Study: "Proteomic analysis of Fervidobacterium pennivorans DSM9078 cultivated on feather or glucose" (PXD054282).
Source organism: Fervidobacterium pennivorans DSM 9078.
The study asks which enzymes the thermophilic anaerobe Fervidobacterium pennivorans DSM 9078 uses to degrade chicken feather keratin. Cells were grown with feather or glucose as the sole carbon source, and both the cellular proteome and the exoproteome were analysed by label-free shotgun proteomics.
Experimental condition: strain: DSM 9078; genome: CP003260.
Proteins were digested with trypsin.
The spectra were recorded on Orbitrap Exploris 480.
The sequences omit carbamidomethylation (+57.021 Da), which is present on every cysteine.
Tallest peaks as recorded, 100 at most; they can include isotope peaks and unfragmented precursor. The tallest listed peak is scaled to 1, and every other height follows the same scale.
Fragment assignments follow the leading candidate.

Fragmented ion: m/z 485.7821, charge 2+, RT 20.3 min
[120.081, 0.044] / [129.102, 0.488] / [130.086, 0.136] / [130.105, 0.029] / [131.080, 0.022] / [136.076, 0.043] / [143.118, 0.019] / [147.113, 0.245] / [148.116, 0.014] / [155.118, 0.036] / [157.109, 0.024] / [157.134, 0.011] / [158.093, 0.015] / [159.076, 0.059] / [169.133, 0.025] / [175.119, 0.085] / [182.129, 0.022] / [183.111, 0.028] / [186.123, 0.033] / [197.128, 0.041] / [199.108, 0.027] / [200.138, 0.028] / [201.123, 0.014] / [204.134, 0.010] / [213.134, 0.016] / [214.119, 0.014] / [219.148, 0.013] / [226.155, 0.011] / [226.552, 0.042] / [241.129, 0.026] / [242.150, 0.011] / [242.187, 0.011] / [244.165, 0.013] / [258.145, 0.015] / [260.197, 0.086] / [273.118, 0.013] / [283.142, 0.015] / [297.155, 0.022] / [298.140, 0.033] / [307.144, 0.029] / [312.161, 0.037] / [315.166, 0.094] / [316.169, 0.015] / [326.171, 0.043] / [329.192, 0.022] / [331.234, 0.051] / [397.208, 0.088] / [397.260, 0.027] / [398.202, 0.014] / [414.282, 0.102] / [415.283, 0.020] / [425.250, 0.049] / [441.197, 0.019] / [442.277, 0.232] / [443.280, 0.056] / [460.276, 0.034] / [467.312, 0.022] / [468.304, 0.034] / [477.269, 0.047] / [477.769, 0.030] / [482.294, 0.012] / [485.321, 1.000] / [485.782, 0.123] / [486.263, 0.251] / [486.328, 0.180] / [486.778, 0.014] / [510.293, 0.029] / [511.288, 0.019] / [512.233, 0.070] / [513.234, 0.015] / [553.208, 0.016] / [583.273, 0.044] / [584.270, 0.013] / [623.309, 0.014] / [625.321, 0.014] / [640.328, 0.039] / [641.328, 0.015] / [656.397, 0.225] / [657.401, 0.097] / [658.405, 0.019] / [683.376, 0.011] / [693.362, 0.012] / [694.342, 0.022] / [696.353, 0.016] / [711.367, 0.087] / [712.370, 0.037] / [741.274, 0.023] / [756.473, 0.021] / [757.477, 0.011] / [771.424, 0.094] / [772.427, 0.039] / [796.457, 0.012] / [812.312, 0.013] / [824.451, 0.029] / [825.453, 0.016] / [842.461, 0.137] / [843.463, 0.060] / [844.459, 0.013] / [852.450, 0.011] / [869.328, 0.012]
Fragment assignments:
129.10	y1-H2O
130.09	y1-NH3
130.11	y1-H2O isotope
147.11	y1
148.12	y1 isotope
182.13	b2-H2O
183.11	b2-NH3
200.14	b2
242.19	y2-H2O
260.20	y2
297.16	b3-H2O
298.14	b3-NH3
315.17	b3
316.17	b3 isotope
326.17	int PVE
331.23	y3
397.21	int PVEA
441.20	int DPVE
460.28	y4
477.27	p-NH3++
477.77	p-NH3++ isotope
485.78	p++
510.29	int PVEAI
511.29	b5
623.31	b6-NH3
640.33	b6
641.33	b6 isotope
656.40	y6
657.40	y6 isotope
658.41	y6 2nd isotope
683.38	a7
693.36	b7-H2O
694.34	b7-NH3
711.37	b7
712.37	b7 isotope
771.42	y7
772.43	y7 isotope
796.46	a8
824.45	b8
825.45	b8 isotope
842.46	y8
843.46	y8 isotope
844.46	y8 2nd isotope
Call: KADPVEAIK (prob. 0.99)
Elemental formula: C43H75N11O14; Precursor mass error: +0.2 ppm; Bond coverage: 7 of 8; Organism: Fervidobacterium pennivorans; Observed mass: 969.550 Da; Peptide ends: one end was not made by the enzyme